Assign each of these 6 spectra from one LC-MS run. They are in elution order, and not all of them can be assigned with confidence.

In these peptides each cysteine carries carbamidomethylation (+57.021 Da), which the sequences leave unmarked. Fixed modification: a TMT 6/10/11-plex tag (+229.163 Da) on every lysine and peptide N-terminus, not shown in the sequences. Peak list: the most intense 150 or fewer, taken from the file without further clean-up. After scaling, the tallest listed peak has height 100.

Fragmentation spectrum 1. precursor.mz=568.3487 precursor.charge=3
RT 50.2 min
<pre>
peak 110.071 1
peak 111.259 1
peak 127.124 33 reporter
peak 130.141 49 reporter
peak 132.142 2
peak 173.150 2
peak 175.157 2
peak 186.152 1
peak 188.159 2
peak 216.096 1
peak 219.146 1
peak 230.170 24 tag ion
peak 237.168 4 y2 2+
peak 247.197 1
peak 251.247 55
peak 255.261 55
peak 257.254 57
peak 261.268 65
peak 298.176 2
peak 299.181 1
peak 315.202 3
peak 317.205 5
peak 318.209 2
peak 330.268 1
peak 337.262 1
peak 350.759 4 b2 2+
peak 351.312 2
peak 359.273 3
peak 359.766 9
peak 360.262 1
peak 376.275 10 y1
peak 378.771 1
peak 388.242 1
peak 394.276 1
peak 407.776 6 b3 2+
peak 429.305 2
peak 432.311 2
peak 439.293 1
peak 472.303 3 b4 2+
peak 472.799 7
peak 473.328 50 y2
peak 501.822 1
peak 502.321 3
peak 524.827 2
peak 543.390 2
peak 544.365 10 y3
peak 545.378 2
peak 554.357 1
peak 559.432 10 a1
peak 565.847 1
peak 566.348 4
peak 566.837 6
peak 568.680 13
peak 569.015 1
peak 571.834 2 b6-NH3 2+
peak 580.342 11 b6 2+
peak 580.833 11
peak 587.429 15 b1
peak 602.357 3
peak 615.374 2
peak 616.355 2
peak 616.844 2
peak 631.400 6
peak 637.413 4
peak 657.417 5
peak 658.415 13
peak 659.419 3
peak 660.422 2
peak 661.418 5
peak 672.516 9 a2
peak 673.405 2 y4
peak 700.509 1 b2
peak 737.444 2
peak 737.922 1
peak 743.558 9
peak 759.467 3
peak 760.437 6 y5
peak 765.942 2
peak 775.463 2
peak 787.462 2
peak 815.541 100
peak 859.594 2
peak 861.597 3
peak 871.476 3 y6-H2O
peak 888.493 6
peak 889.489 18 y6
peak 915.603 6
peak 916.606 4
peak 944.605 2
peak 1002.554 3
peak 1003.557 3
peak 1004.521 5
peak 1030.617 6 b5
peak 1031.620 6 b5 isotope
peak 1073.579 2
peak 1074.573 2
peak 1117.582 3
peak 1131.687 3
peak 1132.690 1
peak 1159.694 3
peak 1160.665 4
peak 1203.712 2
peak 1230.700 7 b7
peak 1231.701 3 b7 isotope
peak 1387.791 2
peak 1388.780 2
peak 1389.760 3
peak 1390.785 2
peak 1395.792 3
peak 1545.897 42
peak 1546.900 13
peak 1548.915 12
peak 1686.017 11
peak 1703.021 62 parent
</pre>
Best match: KLNESQ[+0.9840]APK 0.99
Mass error: +0.5 ppm; From protein: Immunoglobulin G-binding protein A (spa, P38507); Protein's organism: Staphylococcus aureus

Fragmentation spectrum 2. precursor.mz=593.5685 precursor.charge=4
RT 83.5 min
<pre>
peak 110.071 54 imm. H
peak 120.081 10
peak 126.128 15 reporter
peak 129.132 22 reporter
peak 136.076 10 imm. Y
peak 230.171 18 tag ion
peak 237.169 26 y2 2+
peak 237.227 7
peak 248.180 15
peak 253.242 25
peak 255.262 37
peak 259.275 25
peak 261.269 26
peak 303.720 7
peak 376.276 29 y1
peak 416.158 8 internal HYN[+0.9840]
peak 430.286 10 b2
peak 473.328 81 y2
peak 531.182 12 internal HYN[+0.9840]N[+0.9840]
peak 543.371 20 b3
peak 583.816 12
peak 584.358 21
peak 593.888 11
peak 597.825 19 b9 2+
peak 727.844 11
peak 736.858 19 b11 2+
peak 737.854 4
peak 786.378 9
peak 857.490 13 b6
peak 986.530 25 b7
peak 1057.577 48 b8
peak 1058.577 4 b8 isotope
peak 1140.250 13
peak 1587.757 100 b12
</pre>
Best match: SLLEGQEAHYN[+0.9840]N[+0.9840]LPTPK 0.95
Mass error: -1.0 ppm; From protein: Keratin, type I cytoskeletal 19 (Krt19, P19001); Residues: 385-401; Protein's organism: Mus musculus

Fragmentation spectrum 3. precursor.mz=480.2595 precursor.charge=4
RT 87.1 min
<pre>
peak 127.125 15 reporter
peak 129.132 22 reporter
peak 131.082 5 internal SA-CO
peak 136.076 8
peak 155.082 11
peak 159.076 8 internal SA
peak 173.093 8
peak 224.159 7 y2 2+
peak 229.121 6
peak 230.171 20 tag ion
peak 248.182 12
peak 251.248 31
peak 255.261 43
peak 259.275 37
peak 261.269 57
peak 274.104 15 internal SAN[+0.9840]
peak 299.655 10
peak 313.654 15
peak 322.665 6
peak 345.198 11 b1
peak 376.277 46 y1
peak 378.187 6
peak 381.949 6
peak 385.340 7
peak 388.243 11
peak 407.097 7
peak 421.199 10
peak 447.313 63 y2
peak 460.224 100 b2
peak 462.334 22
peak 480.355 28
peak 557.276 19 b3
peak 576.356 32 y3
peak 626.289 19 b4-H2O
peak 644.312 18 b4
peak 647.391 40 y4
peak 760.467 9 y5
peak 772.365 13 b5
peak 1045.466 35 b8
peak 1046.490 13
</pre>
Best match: DDPSQSAN[+0.9840]LLAEAK 0.90
Mass error: -0.4 ppm; From protein: Immunoglobulin G-binding protein A (spa, P38507); Protein's organism: Staphylococcus aureus

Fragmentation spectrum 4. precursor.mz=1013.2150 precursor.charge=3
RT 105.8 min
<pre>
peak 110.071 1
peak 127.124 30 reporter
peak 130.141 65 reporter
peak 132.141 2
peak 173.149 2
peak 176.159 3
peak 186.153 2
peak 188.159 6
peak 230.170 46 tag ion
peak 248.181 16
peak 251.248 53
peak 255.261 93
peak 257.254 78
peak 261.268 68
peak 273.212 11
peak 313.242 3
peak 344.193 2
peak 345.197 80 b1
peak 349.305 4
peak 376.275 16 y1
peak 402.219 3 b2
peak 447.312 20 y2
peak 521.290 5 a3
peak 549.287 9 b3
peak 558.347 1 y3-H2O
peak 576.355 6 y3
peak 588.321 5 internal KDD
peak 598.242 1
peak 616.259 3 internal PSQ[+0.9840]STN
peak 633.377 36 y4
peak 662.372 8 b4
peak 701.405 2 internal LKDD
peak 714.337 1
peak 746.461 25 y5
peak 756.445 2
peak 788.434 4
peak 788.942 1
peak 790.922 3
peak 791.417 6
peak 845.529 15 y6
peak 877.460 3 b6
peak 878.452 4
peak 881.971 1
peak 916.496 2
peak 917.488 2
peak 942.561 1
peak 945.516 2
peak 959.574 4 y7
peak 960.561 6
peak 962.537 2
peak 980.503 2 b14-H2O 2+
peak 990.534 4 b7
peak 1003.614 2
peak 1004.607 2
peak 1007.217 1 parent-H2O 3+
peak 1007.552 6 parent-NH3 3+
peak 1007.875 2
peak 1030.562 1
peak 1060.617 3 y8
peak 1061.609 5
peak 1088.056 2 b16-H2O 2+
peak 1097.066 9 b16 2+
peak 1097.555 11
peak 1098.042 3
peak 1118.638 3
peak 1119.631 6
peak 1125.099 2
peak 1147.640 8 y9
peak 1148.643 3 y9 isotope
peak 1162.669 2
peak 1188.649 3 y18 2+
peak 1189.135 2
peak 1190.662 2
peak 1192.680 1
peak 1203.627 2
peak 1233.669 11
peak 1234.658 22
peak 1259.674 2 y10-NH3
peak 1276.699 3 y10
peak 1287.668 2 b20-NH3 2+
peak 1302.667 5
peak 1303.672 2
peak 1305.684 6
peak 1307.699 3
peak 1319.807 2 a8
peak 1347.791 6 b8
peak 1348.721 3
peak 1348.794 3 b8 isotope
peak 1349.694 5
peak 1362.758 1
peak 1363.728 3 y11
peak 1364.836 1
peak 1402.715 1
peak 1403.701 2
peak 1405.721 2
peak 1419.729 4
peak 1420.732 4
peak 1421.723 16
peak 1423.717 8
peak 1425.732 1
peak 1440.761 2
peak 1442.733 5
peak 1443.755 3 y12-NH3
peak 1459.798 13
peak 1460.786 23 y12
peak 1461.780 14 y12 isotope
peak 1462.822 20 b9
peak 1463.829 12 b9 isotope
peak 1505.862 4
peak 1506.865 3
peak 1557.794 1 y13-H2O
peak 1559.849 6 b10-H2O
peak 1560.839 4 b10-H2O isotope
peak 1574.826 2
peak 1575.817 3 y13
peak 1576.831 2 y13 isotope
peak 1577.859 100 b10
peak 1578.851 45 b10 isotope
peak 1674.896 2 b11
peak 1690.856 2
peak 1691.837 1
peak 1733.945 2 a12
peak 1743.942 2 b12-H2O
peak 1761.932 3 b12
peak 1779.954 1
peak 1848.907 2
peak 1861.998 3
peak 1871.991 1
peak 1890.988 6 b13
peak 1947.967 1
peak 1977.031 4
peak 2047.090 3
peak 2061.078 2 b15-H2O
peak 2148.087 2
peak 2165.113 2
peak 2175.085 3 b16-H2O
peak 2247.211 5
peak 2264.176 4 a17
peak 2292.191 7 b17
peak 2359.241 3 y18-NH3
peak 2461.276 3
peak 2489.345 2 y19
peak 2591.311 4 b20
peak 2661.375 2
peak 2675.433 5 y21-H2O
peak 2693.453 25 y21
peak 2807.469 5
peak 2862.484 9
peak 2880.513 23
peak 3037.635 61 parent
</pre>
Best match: N[+0.9840]GFIQSLKDDPSQ[+0.9840]STNVLGEAK 0.75; or N[+0.9840]GFIQSLKDDPSQSTN[+0.9840]VLGEAK 0.25
These differ only in where the modification sits.
From protein: Immunoglobulin G-binding protein A (spa, P38507); Residues: 123-144; Protein's organism: Staphylococcus aureus

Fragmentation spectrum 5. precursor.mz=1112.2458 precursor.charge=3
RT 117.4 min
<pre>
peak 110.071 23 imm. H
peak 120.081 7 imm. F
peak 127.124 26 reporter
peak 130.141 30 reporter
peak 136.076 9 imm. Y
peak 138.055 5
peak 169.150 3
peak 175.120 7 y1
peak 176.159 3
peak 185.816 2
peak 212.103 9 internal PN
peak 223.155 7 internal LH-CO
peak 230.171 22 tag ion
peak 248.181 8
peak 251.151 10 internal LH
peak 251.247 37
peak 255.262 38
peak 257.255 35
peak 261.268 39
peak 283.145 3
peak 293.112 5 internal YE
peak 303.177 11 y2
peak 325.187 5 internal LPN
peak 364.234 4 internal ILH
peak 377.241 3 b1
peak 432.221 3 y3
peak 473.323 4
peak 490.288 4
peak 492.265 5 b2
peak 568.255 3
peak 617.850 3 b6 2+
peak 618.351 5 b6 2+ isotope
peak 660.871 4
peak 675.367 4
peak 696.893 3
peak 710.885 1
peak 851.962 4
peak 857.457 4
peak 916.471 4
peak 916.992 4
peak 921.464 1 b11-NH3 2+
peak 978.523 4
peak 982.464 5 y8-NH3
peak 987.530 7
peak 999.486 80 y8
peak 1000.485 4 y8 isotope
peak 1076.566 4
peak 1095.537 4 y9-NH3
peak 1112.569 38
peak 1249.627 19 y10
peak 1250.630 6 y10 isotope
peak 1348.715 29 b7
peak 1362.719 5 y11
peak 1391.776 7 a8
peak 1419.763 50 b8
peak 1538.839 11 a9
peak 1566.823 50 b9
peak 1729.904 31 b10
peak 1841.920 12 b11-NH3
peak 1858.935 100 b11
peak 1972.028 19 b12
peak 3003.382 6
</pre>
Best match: FN[+0.9840]KEQQNAFYEILHLPNLNEEQR with an M+1 precursor 0.90
From protein: Immunoglobulin G-binding protein A (spa, P38507); Residues: 216-238; Protein's organism: Staphylococcus aureus

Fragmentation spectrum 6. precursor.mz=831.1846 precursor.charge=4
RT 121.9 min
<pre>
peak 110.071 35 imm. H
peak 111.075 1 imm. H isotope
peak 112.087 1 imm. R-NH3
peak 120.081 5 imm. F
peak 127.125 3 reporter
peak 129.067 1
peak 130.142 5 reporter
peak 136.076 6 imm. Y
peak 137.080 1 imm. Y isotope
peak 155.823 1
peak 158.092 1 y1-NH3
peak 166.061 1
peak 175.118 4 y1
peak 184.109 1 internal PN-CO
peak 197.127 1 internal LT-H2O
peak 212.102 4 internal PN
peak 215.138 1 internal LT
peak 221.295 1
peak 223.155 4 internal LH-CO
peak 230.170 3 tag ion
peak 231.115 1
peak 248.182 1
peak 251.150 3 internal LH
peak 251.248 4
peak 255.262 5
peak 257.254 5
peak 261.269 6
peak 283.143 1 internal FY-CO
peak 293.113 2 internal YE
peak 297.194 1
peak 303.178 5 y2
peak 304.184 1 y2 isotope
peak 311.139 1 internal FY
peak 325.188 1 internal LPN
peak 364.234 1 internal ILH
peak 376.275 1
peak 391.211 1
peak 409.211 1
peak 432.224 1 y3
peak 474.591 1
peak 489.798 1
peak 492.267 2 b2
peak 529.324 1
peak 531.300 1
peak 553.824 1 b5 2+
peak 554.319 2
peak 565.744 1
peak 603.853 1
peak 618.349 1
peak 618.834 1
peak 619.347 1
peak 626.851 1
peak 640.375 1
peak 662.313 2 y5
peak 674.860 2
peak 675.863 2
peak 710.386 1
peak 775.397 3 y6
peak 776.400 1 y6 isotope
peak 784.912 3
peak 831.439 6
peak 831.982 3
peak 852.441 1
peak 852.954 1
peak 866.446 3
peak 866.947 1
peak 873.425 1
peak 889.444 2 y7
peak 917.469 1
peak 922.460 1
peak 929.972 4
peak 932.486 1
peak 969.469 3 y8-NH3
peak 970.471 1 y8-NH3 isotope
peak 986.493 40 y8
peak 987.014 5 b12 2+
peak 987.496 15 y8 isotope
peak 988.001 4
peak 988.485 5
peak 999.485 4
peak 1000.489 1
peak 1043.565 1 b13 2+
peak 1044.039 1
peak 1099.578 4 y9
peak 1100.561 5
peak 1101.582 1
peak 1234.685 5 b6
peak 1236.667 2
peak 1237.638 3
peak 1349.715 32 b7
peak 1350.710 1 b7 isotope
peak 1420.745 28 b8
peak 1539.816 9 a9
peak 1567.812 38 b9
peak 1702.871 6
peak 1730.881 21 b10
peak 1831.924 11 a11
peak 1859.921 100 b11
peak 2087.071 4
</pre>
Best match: FN[+0.9840]KEQQN[+0.9840]AFYEILHLPNLTEEQR 0.65; or FN[+0.9840]KEQQNAFYEILHLPNLTEEQR with an M+1 precursor 0.15; or FN[+0.9840]KEQQ[+0.9840]NAFYEILHLPNLTEEQR 0.10; or FN[+0.9840]KEQ[+0.9840]QNAFYEILHLPNLTEEQR 0.05
From protein: Immunoglobulin G-binding protein A (spa, P38507); Residues: 274-296; Protein's organism: Staphylococcus aureus

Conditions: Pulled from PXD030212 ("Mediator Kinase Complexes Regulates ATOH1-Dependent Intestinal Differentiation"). Source organism: Mus musculus. Conditions of this sample: material: small intestinal organoids. Enzyme: trypsin. Instrument for these spectra: Orbitrap Exploris 480.